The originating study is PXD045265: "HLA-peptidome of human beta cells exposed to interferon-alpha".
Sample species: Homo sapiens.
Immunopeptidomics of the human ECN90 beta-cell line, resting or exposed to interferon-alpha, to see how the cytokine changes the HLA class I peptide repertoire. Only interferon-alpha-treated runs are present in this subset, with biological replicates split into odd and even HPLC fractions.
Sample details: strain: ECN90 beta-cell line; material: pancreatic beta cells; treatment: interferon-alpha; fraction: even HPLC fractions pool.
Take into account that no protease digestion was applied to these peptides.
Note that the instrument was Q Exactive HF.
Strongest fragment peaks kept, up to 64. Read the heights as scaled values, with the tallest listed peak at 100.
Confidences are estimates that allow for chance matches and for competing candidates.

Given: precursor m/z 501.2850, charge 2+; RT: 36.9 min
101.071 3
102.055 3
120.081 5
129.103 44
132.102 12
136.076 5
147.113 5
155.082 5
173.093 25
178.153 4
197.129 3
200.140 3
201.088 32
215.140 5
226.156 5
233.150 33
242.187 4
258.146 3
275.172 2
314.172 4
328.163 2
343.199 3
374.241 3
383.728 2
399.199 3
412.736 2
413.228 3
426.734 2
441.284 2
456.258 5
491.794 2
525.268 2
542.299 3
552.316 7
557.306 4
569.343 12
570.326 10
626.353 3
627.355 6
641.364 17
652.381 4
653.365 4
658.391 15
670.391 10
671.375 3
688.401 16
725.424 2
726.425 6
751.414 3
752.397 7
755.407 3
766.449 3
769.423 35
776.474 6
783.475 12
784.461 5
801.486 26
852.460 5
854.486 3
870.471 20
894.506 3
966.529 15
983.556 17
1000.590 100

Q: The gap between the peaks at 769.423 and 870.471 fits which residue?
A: A residue mass of 101.048, that of threonine (T), matches the observed gap of 101.048.

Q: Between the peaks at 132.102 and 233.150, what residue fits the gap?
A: gap=101.048; residue=threonine (T); residue mass=101.048

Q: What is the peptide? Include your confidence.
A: AELKQAQTL
Match confidence: very high

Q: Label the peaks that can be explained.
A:
101.07  imm Q
102.06  imm E
132.10  y1
173.09  a2
201.09  b2
215.14  y2-18
233.15  y2
242.19  int LK
314.17  b3
328.16  int QAQ
343.20  y3-18
426.73  b8-18^2
441.28  int LKQA
456.26  int KQAQ
542.30  y5-18
552.32  b5-18
570.33  b5
641.36  b6
670.39  y6-18
671.38  y6-17
688.40  y6
751.41  b7-18
752.40  b7-17
769.42  b7
783.48  y7-18
784.46  y7-17
801.49  y7
852.46  b8-18
870.47  b8

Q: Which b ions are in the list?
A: b2, b3, b5, b6, b7 and b8.